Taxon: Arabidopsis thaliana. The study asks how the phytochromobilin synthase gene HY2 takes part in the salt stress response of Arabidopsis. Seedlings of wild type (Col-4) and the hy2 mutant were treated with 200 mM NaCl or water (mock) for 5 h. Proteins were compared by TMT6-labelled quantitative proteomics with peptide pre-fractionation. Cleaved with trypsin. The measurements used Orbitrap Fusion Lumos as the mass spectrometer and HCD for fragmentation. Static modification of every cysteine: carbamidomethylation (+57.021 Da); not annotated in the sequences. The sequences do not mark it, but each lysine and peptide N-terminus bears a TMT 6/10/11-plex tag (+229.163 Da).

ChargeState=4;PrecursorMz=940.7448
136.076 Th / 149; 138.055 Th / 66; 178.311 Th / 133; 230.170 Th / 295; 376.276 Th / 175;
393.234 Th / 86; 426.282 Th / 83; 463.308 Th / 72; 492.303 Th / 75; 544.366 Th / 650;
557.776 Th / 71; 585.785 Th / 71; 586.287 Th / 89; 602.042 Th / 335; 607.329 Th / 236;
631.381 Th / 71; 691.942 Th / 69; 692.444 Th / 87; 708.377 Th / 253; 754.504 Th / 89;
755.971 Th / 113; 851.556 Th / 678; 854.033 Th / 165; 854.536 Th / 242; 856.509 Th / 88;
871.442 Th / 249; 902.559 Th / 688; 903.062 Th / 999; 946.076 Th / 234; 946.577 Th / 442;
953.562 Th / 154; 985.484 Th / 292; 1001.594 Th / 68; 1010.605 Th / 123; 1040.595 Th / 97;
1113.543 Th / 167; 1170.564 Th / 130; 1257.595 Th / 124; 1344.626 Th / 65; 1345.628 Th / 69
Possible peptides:
#1 YVDTYNQGSSSM(+15.99)YQSPPVQSSKPPIPAK	very high, 99%
Molecular formula: C159[13C]12H266N37[15N]3O52S | Theoretical neutral mass: 3758.9434 Da | Intensity explained: 89% | Bonds covered: 19 of 27 | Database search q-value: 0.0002 | Order not shown by the fragments: S11-Q14, P17-V18, S20-K22, P24-I25, P26-A27
Peak identities: 136.076: immonium Y; 230.170: whole tag; 376.276: y1; 393.234: b1; 426.282: y6++; 492.303: b2; 544.366: y3; 602.042: y13+++; 607.329: b3; 691.942: y9++; 692.444: y9++ M+1; 708.377: b4; 754.504: y5; 755.971: y10++; 851.556: y6; 854.033: y12++; 854.536: y12++ M+1; 856.509: int PVQSSK; 871.442: b5; 902.559: y13++; 903.062: y13++ M+1; 946.076: y14++; 946.577: y14++ M+1; 985.484: b6; 1001.594: y15-NH3++; 1113.543: b7; 1170.564: b8; 1257.595: b9; 1344.626: b10; 1345.628: b10 M+1